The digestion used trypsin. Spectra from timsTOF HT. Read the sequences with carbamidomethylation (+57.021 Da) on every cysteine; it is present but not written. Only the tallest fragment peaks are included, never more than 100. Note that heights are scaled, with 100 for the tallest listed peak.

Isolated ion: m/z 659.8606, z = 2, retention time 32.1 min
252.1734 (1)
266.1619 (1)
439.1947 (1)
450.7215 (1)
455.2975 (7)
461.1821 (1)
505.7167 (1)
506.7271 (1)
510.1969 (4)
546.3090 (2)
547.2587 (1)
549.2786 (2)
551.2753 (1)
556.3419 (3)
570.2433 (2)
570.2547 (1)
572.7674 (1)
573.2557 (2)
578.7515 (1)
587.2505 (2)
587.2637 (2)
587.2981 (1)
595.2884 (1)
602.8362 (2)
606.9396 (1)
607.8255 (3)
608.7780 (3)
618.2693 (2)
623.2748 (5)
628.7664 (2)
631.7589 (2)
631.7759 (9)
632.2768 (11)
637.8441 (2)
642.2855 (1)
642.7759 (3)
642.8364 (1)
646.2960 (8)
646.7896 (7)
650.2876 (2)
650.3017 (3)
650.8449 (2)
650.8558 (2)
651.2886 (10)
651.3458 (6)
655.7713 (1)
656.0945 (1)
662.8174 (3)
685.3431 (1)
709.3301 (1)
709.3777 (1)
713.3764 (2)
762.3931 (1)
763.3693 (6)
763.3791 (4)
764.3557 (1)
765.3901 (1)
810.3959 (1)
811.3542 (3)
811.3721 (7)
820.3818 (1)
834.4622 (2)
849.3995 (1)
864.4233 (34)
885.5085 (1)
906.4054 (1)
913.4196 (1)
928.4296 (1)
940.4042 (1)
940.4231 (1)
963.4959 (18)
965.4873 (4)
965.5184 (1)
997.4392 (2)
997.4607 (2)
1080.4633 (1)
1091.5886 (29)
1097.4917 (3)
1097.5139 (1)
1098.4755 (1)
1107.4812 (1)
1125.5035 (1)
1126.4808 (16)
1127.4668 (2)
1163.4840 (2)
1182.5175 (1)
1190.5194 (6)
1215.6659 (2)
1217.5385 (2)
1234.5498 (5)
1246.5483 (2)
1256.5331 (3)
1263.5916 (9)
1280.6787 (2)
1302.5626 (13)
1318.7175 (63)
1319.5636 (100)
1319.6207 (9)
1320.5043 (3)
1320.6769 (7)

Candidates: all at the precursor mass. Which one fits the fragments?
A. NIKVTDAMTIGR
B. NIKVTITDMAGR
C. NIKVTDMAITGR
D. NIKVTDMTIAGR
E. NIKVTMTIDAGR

Candidate B.

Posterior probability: 0.99
Matched peaks: y6 650.2876, y7 763.3791, y8 864.4233, y9 963.4959, y10 1091.5886, y11++ 602.8362, b4 455.2975, b5 556.3419, b8 885.5085, y6-H2O 632.2768, p-H2O++ 650.8558, p-NH3++ 651.3458, p 1318.7175